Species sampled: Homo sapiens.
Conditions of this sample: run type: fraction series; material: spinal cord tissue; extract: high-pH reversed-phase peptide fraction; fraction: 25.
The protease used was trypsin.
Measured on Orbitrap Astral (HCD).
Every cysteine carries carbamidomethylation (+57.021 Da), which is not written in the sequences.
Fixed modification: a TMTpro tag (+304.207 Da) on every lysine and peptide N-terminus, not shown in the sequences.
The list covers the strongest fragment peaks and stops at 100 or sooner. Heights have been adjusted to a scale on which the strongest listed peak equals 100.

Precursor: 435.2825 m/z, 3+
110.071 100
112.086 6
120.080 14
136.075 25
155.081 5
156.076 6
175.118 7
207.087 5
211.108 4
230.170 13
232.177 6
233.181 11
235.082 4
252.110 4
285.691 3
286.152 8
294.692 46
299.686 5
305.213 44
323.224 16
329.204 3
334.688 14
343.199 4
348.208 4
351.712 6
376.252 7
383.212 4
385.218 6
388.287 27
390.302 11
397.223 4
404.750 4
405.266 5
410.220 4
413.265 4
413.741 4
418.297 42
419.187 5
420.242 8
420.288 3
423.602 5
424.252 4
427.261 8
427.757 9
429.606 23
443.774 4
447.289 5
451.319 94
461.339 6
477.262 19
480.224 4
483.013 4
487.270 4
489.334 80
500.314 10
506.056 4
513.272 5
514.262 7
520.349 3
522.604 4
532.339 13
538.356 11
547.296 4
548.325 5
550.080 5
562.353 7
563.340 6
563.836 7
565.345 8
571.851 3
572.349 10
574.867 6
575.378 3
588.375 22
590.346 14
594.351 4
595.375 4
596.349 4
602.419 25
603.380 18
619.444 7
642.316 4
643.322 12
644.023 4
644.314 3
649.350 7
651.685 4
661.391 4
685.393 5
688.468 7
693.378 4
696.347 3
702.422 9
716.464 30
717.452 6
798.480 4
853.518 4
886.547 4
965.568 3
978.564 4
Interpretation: LLAGGHK
Confidence: 30%
Could also be: LIAGGHK - 30%
Mass alone cannot separate the I and L versions.
Measured neutral mass: 1302.826 Da
Labelled peaks (first sequence):
  110.071 immonium H
  252.110 GGH internal
  294.692 y2++
  305.213 cleaved tag
  343.199 y4-NH3++
  351.712 y4++
  390.302 a1
  418.297 b1
  427.261 b6++
  429.606 prec-NH3+++
  443.774 y6++
  451.319 y1
  588.375 y2
  602.419 b3
  685.393 y4-NH3
  688.468 a5
  702.422 y4
  716.464 b5
  853.518 b6
  886.547 y6